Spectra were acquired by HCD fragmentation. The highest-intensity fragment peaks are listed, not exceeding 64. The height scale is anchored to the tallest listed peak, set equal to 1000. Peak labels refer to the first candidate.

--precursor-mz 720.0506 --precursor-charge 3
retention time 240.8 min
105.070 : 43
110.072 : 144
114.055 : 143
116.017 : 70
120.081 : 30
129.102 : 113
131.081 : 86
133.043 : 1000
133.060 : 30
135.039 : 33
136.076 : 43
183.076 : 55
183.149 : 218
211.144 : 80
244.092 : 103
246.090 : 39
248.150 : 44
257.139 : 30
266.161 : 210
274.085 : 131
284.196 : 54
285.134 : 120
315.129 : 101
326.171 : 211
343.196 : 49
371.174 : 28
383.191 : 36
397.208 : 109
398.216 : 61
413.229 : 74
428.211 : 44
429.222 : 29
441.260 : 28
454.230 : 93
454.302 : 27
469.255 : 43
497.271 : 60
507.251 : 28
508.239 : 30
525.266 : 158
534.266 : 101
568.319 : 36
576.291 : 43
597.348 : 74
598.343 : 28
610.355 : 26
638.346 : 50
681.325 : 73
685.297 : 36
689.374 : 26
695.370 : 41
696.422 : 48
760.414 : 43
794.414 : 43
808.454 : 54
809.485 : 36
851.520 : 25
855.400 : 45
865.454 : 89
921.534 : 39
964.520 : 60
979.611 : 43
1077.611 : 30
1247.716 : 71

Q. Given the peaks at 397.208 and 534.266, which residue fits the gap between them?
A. The residue matching the gap of 137.058 is histidine (H), residue mass 137.059.

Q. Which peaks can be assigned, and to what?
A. 397.208 y3, 534.266 y4, 681.325 y5, 794.414 y6, 865.454 y7, 964.520 y8, 1077.611 y9, 1247.716 y11, 114.055 b1, 274.085 b2, 246.090 a2, 284.196 int. IGL, 315.129 int. DQA, 326.171 int. PLD, 371.174 int. C[Carbamidomethyl]PL, 398.216 int. IFH, 413.229 int. FHK, 428.211 int. LDQA, 429.222 int. HKY, 454.230 int. PLDQ, 469.255 int. AIFH, 525.266 int. PLDQA, 576.291 int. FHKY, 638.346 int. PLDQAI, 110.072 imm(H), 120.081 imm(F), 133.043 imm(C(cam)), 136.076 imm(Y)

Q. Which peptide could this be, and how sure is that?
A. [Acetyl]-AC[Carbamidomethyl]PLDQAIGLLVAIFHKYS
Probability: 99%